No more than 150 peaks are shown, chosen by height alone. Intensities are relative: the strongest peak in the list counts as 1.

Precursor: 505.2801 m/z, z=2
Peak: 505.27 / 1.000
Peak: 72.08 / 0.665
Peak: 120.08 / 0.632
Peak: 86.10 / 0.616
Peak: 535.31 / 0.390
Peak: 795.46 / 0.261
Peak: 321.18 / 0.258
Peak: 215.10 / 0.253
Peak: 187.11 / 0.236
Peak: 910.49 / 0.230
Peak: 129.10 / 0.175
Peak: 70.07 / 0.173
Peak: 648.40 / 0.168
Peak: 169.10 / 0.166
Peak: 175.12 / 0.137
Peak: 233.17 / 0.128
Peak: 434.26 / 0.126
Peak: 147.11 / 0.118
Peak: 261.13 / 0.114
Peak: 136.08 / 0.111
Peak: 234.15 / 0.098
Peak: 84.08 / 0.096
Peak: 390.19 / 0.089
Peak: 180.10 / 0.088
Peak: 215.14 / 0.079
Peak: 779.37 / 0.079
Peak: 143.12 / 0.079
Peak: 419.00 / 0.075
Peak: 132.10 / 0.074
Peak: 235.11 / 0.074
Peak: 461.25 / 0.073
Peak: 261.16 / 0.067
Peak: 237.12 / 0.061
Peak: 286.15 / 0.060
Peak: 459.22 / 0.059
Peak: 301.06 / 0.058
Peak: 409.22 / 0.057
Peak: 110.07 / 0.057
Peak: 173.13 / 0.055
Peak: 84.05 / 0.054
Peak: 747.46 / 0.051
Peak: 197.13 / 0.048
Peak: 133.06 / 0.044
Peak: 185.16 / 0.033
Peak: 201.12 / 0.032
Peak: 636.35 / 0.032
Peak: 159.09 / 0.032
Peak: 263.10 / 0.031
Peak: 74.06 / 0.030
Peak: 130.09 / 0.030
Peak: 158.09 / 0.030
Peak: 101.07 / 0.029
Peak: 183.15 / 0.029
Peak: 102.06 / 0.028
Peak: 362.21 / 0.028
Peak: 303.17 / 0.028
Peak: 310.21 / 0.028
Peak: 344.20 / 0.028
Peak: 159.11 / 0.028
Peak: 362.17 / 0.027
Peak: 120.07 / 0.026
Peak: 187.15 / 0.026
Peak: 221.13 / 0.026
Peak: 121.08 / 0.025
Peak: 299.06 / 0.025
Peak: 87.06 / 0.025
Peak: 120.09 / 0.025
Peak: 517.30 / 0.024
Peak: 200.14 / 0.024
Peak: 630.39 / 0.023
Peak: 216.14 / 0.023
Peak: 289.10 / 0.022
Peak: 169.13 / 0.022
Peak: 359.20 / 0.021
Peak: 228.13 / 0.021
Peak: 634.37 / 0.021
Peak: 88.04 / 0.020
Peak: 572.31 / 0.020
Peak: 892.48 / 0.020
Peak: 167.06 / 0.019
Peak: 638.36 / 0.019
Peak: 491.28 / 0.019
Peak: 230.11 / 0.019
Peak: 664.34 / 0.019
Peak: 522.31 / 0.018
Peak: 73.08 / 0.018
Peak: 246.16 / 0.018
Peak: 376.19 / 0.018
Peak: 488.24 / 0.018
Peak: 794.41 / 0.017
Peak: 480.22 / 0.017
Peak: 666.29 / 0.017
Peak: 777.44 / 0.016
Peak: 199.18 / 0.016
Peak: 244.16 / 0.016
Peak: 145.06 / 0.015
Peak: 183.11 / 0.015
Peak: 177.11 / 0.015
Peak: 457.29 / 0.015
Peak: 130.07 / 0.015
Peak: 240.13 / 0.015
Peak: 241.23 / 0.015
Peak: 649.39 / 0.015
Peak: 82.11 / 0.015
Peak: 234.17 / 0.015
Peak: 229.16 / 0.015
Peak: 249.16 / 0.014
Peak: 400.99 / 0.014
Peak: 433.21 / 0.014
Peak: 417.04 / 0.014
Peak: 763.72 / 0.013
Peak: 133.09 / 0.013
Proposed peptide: VDFLTLSSK (confidence 0.99)
Formula: C46H76N10O15 | Theoretical neutral mass: 1008.5492 Da | Mass error: -3.5 ppm | Intensity explained: 58% | Backbone bonds with an ion: 8 of 8 | Precursor neutral mass: 1008.546 Da
Identified fragments:
147.11,y1
234.15,y2
321.18,y3
434.26,y4
535.31,y5
648.40,y6
795.46,y7
910.49,y8
215.10,b2
129.10,y1-H2O
130.09,y1-NH3
216.14,y2-H2O
303.17,y3-H2O
517.30,y5-H2O
630.39,y6-H2O
777.44,y7-H2O
892.48,y8-H2O
187.11,a2
173.13,internal-LS-CO
183.11,internal-LS-H2O
187.15,internal-LT-CO
197.13,internal-LT-H2O
201.12,internal-LS
215.14,internal-LT
233.17,internal-FL-CO
235.11,internal-DF-CO
261.16,internal-FL
263.10,internal-DF
362.21,internal-FLT
376.19,internal-DFL
72.08,imm V
74.06,imm T
84.08,imm K-NH3
86.10,imm L/I
88.04,imm D
120.08,imm F
73.08,imm V M+1
121.08,imm F M+1
234.17,internal-FL-CO M+1

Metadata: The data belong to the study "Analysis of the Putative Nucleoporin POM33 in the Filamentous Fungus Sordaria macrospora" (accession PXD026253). The material is from Sordaria macrospora. Recorded for this sample: material: mycelium; medium: biomalt maize medium (BMM), liquid; time: 3 days growth; extract: anti-TagRFP-T pulldown, in-gel tryptic digest. For digestion, trypsin was used. These spectra were measured on Q Exactive HF. Note that fragments of known charge are reported as if singly charged.